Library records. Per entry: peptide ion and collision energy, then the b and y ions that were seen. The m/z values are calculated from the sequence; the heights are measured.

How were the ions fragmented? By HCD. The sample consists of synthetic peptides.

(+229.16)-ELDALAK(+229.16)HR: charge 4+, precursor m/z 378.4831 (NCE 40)
156.59 3 y2++
175.12 52 y1+
312.18 9 y2+
335.22 12 y3++
359.21 100 b1+
370.74 69 y4++
427.28 25 y5++
462.80 13 y6++
472.30 29 b2+
520.31 3 y7++
587.32 54 b3+
658.36 9 b4+

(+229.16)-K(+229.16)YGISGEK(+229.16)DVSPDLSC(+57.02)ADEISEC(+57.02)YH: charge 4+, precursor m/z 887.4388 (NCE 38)
156.08 100 y1+
294.22 5 b1++
319.14 26 y2+
375.75 4 b2++
404.26 10 b3++
460.80 8 b4++
479.17 20 y3+
504.32 6 b5++
517.66 3 b8+++
532.83 2 b6++
556.00 51 b9+++
587.43 11 b1+
589.02 22 b10+++
597.35 6 b7++
608.21 7 y4+
618.03 28 b11+++
650.38 2 b12+++
688.72 98 b13+++
695.25 24 y5+
726.42 19 b14+++
755.43 24 b15+++
775.98 5 b8++
807.51 3 b3+
808.33 8 y6+
808.77 4 b16+++
832.45 2 b17+++
833.49 43 b9++
870.79 22 b18+++
883.03 14 b10++
913.81 8 b19+++
920.60 3 b4+
926.54 26 b11++
937.37 4 y7+
1007.63 2 b5+
1032.58 34 b13++
1052.40 5 y8+
1089.12 7 b14++
1132.64 5 b15++
1193.69 3 b7+
1305.69 6 b18++
1370.21 2 b19++

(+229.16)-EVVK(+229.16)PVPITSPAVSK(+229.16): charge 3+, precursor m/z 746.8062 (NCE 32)
359.21 5 b1+
365.74 9 y5++
376.28 5 y1+
409.25 2 y6++
457.81 26 b4++
463.31 16 y2+
506.33 4 b5++
555.87 100 b6++
557.35 5 b3+
562.38 8 y3+
564.84 6 y9++
604.39 4 b7++
633.41 6 y4+
660.94 33 b8++
711.46 21 b9++
730.47 41 y5+
754.98 27 b10++
817.50 15 y6+
839.02 7 b12++
841.53 4 y12++
888.56 4 b13++
891.07 3 y13++
914.61 6 b4+
918.55 20 y7+
932.07 1 b14++
940.60 4 y14++
1031.63 3 y8+
1110.73 8 b6+
1128.68 30 y9+
1320.87 2 b8+
1324.80 6 y11+
1421.91 1 b9+
1508.95 2 b10+

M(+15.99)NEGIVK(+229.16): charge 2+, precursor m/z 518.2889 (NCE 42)
262.09 34 b2+
376.28 80 y1+
391.13 14 b3+
448.15 7 b4+
475.34 100 y2+
588.43 16 y3+
645.45 52 y4+
774.49 13 y5+
888.54 3 y6+

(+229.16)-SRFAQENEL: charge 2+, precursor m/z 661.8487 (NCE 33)
132.10 4 y1+
261.14 3 y2+
317.20 2 b1+
346.21 4 b4++
375.19 3 y3+
410.24 10 b5++
473.30 4 b2+
474.76 35 b6++
531.78 39 b7++
596.30 100 b8++
620.37 2 b3+
691.41 4 b4+
819.47 4 b5+
948.51 5 b6+
1006.50 1 y8+
1062.55 4 b7+
1191.60 2 b8+

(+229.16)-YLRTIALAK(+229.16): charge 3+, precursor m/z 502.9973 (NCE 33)
224.16 2 y2++
280.70 5 y3++
331.71 38 b3++
376.28 53 y1+
382.24 16 b4++
393.23 8 b1+
438.78 11 b5++
447.31 100 y2+
474.30 23 b6++
501.34 4 y7++
506.32 12 b2+
530.84 16 b7++
557.88 11 y8++
560.40 54 y3+
566.36 17 b8++
631.43 40 y4+
744.52 12 y5+
845.57 12 y6+
947.59 2 b6+
1060.67 2 b7+

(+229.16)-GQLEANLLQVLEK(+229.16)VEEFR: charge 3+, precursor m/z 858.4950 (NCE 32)
175.12 33 y1+
287.19 9 b1+
322.19 97 y2+
415.25 20 b2+
451.23 28 y3+
518.80 36 y6++
528.33 16 b3+
580.27 16 y4+
583.32 9 y7++
639.87 20 y8++
657.38 34 b4+
679.34 14 y5+
689.40 19 y9++
728.41 20 b5+
753.43 16 y10++
809.97 14 y11++
842.46 69 b6+
866.51 8 y12++
923.54 9 y13++
948.07 36 b13++
955.54 45 b7+
959.05 31 y14++
997.61 23 b14++
1023.58 22 y15++
1036.60 12 y6+
1062.13 53 b15++
1068.63 31 b8+
1080.12 27 y16++
1126.65 100 b16++
1144.15 9 y17++
1165.64 28 y7+
1196.68 14 b9+
1200.18 47 b17++
1278.73 36 y8+
1295.75 8 b10+
1377.79 22 y9+
1505.85 20 y10+
1537.88 8 b12+
1618.94 8 y11+

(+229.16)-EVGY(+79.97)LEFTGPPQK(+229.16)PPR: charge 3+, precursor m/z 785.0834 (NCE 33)
175.12 27 y1+
272.17 7 y2+
359.21 94 b1+
363.74 14 y4++
369.22 100 y3+
458.28 84 b2+
476.30 10 y6++
515.30 16 b3+
524.83 84 y7++
553.34 73 y8++
603.86 37 y9++
677.40 51 y10++
726.48 10 y4+
741.92 6 y11++
871.42 21 b5+
948.48 11 y14++
951.59 21 y6+
993.01 16 b13++
998.02 9 y15++
1000.46 46 b6+
1048.65 17 y7+
1090.07 12 b15++
1105.67 17 y8+
1147.53 10 b7+
1206.72 5 y9+
1305.60 11 b9+
1353.78 4 y10+

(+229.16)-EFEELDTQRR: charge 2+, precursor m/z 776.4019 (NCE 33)
175.12 100 y1+
331.22 9 y2+
359.21 18 b1+
506.28 9 b2+
560.33 38 y4+
597.30 17 y9++
635.32 15 b3+
675.35 4 y5+
689.35 26 b9++
764.37 21 b4+
877.45 11 b5+
992.48 69 b6+
1193.59 4 y9+
1221.58 11 b8+
1377.68 40 b9+

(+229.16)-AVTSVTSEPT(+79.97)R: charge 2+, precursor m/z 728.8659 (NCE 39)
175.12 72 y1+
301.21 100 b1+
400.28 73 b2+
501.32 38 b3+
588.36 63 b4+
687.42 46 b5+
788.47 31 b6+
875.50 22 b7+
1004.55 42 b8+

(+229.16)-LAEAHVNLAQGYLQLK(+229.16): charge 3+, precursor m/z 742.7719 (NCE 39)
343.25 6 b1+
376.22 74 b5++
376.28 37 y1+
414.29 4 b2+
425.75 26 b6++
482.77 100 b7++
489.36 26 y2+
539.32 29 b8++
539.83 16 y7++
543.33 18 b3+
574.83 16 b9++
575.35 8 y8++
614.37 49 b4+
617.42 22 y3+
638.86 6 b10++
667.37 11 b11++
730.50 17 y4+
748.91 1 b12++
751.43 18 b5+
850.50 6 b6+
893.57 6 y5+
950.59 17 y6+
964.54 3 b7+
1077.63 3 b8+
1078.65 8 y7+
1148.66 2 b9+
1149.68 6 y8+
1262.77 2 y9+
1376.81 1 y10+